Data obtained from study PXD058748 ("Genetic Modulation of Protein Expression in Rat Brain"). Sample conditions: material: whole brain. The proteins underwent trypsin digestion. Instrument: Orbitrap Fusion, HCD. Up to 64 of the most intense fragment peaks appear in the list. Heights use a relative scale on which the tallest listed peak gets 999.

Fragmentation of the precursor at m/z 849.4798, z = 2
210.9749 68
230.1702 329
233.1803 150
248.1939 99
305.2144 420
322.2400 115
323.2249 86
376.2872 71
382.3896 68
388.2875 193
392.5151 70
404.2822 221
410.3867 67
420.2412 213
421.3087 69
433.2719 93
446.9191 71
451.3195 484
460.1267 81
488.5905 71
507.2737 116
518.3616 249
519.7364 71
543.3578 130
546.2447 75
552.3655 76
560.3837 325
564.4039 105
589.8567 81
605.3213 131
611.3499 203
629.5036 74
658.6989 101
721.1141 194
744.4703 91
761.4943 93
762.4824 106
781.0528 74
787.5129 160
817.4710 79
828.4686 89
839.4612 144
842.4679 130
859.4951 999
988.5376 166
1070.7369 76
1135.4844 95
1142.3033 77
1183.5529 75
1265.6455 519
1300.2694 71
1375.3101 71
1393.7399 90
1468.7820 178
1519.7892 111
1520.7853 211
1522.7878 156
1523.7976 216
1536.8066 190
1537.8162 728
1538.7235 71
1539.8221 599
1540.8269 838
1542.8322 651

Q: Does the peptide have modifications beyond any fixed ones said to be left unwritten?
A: Yes. Modification list: a TMTpro tag on the N-terminus, carbamidomethylation on C8 and a TMTpro tag on K9.

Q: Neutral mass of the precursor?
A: 1696.945 Da, which is the difference m/z − 1.00728 multiplied by 2.

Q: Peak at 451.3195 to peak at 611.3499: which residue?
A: The difference is 160.0304, which corresponds to cysteine (C) with carbamidomethylation, residue mass 160.0306.

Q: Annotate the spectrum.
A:
- 451.3195: y1 +K[TMTpro]
- 611.3499: y2 +C[Carbamidomethyl]
- 839.4612: y4 +EV
- 404.2822: b1 +[TMTpro]-V
- 560.3837: b2 +R
- 744.4703: b4 +PS
- 859.4951: b5 +D
- 988.5376: b6 +E
- 543.3578: b2-NH3
- 842.4679: b5-NH3
- 376.2872: a1
- 305.2144: whole tag

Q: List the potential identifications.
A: [TMTpro]-VRPSDEVC[Carbamidomethyl]K[TMTpro], almost certain

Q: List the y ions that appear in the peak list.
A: y1, y2 and y4.

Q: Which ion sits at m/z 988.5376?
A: Peak m/z 988.5376 -> b6: the first 6 residues (VRPSDE), charge 1+.